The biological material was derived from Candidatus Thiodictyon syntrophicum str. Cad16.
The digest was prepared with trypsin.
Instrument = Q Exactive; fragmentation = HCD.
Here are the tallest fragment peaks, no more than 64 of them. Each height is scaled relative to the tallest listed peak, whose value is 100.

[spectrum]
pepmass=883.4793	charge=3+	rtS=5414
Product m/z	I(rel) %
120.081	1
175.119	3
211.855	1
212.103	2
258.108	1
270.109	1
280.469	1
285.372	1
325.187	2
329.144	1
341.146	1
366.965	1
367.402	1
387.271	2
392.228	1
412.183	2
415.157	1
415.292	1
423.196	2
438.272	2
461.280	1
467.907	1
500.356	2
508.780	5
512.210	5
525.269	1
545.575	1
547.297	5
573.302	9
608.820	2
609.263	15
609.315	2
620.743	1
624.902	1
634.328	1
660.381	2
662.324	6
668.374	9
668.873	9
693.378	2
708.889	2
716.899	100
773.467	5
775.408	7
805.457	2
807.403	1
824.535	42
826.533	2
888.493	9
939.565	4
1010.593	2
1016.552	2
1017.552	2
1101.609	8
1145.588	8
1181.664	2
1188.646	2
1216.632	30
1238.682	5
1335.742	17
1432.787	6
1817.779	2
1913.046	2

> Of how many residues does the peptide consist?
Peptide length = 26 residues.

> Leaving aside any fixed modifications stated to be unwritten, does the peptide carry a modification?
The answer is no.

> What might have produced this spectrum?
* DPGAALHLLQEAPPGGNADPNLLLVR [almost certain, 99%]

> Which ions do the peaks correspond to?
y1 = 175.12, y3 = 387.27, y4 = 500.36, y7 = 824.54, y8 = 939.57, y9 = 1010.59, y11 = 1181.66, y12 = 1238.68, y13 = 1335.74, y13++ = 668.37, y14 = 1432.79, y14++ = 716.90, b3 = 270.11, b4 = 341.15, b5 = 412.18, b6 = 525.27, b7 = 662.32, b8 = 775.41, b9 = 888.49, b10 = 1016.55, b10++ = 508.78, b11 = 1145.59, b11++ = 573.30, b12 = 1216.63, b12++ = 608.82, y8-H2O++ = 461.28, a7 = 634.33, int. PN = 212.10, int. QE = 258.11, int. PNL = 325.19, int. QEA = 329.14, int. PPGGN = 423.20, int. PNLL = 438.27, int. PGGNAD = 512.21, int. PGAALH = 547.30, y13++ isotope = 668.87, b10 isotope = 1017.55

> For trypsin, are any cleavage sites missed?
None were missed.

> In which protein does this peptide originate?
Ancillary SecYEG translocon subunit/Cell division coordinator CpoB TPR domain-containing protein (THSYN_14810, A0A2K8U947), residues 594 to 619.